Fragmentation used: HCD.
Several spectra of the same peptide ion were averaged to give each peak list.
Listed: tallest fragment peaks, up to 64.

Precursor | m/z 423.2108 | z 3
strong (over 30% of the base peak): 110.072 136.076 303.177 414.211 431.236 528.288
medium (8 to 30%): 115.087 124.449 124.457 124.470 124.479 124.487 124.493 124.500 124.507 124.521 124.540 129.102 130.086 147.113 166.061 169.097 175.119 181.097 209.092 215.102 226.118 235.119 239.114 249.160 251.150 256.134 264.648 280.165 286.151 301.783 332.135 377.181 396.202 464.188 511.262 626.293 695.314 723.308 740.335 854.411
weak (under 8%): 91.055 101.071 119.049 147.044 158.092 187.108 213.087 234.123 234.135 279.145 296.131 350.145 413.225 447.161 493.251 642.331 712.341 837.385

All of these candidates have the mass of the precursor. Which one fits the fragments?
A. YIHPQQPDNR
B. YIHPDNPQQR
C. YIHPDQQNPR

YIHPDNPQQR (B). Ion matches (b and y): 5 for A, 13 for B and 7 for C.

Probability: 0.99
Marked peaks:
175.12 y1
303.18 y2
431.24 y3
528.29 y4
264.65 y4^2
642.33 y5
854.41 y7
414.21 b3
511.26 b4
256.13 b4^2
626.29 b5
740.34 b6
837.39 b7
158.09 y1-NH3
286.15 y2-NH3
413.23 y3-H2O
396.20 b3-H2O
493.25 b4-H2O
723.31 b6-NH3
249.16 a2
712.34 a6
213.09 int. PD
226.12 int. PQ
235.12 int. HP
251.15 int. IH
350.15 int. HPD
464.19 int. HPDN
101.07 imm. Q
110.07 imm. H
136.08 imm. Y